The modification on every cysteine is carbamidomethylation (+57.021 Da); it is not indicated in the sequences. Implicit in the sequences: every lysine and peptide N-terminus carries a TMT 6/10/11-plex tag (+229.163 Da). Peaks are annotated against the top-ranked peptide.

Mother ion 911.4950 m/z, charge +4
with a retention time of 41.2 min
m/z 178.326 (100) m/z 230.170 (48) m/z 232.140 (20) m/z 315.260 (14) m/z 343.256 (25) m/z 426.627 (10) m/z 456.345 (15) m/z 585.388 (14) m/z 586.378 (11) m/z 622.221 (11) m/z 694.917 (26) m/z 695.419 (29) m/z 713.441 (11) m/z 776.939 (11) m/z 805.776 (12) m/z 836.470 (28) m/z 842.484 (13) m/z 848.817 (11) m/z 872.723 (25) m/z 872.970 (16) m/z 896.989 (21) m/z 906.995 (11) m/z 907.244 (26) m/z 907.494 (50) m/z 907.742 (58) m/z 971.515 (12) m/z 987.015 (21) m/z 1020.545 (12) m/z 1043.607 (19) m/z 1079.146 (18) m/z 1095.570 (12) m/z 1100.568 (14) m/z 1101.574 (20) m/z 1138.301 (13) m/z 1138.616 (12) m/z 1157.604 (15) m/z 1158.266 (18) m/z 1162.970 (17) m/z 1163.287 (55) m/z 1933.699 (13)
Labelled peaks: y2 +GR at 232.140; y8^2+ at 694.917; y11^2+ +PGE at 836.470; y13^2+ +GK at 1043.607; y14^2+ +A at 1079.146; b1 +I at 343.256; b2 +L at 456.345; b3 +E at 585.388; b4 +Q at 713.441; b5 +E at 842.484; b6 +E at 971.515; b7 +E at 1100.568; b4-H2O at 695.419; a1 at 315.260; p-H2O^4+ at 906.995; p-NH3^4+ at 907.244; tag ion at 230.170; p-NH3^4+ isotope at 907.494; p-NH3^4+ 2nd isotope at 907.742
Top hit: ILEQEEEEEQAGKPGEPSKKEEGR
Est. probability: 99%
Not ruled out: none
Chemical formula: C145[13C]16H264N36[15N]4O54; Precursor error: -1.4 ppm; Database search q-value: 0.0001; From protein: Serrate RNA effector molecule homolog (SRRT, Q9BXP5); Taxon: Homo sapiens; Order not fixed by the main ion series: E8-Q10, G12-K13, P14-E16, P17-E22, G23-R24

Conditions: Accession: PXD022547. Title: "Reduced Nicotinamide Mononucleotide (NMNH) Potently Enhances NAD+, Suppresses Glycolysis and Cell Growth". Source species: Homo sapiens. Experimental condition: material: cultured cells. Enzyme used for proteolysis: trypsin. Note that the data were acquired on Orbitrap Fusion Lumos with HCD fragmentation.